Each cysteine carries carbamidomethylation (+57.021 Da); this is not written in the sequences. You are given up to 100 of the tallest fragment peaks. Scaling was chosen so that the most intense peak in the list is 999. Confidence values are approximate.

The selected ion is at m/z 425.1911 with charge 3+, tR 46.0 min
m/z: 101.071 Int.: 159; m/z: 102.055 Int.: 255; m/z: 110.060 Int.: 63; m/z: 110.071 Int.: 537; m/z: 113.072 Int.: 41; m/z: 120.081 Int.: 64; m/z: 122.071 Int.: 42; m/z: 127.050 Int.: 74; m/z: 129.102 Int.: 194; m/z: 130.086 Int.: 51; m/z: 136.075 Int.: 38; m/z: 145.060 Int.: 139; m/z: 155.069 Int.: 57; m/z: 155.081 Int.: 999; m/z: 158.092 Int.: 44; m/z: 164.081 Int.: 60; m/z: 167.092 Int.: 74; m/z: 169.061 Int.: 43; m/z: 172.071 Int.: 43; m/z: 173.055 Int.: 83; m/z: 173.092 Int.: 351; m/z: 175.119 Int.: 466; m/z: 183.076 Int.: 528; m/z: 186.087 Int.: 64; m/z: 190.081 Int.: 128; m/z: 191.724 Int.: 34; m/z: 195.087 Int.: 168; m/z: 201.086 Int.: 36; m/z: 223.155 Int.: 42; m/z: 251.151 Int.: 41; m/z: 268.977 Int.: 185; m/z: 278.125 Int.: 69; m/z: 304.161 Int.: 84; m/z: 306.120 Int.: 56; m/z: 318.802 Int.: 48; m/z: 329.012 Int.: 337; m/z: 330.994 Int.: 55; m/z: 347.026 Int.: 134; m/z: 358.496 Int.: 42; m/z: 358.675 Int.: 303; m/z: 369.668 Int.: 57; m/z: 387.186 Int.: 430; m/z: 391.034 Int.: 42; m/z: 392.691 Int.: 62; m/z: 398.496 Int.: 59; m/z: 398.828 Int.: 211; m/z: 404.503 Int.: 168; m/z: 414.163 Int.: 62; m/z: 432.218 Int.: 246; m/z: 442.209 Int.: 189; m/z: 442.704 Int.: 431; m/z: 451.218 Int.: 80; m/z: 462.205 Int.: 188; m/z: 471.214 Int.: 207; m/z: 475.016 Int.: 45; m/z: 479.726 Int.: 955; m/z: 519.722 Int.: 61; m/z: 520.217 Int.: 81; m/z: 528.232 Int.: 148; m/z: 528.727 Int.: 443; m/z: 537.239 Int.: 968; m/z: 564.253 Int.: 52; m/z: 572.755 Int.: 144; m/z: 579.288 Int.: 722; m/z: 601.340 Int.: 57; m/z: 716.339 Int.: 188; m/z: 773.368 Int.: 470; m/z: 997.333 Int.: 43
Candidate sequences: {"EAN[+0.9840]GQGHFQER": "99%"}
Modifications: deamidation on N3
Formula: C52H76N18O20
Error: +2.5 ppm
Protein: DENN domain-containing protein 2D (DENND2D, Q9H6A0)
Organism: Homo sapiens
Neutral mass: 1272.551 Da
Residues the ladder does not order: none
Matched peaks: 175.12 y(1), 304.16 y(2), 432.22 y(3), 579.29 y(4), 716.34 y(5), 358.68 y(5)(2+), 773.37 y(6), 387.19 y(6)(2+), 451.22 y(7)(2+), 479.73 y(8)(2+), 537.24 y(9)(2+), 358.50 y(9)(3+), 572.76 y(10)(2+), 201.09 b(2), 158.09 y(1)-NH3, 442.21 y(7)-H2O(2+), 442.70 y(7)-NH3(2+), 471.21 y(8)-NH3(2+), 528.23 y(9)-H2O(2+), 528.73 y(9)-NH3(2+), 564.25 y(10)-NH3(2+), 183.08 b(2)-H2O, 102.06 a(1), 173.09 a(2), 145.06 int(N[+0.9840]G-CO), 167.09 int(GH-CO), 173.06 int(N[+0.9840]G), 186.09 int(GQ), 195.09 int(GH), 101.07 Q immonium, 110.07 H immonium, 120.08 F immonium

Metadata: The specimen is from Homo sapiens. Conditions of this sample: fraction: 10. The proteins had been digested by trypsin. The peptide ions were fragmented by HCD.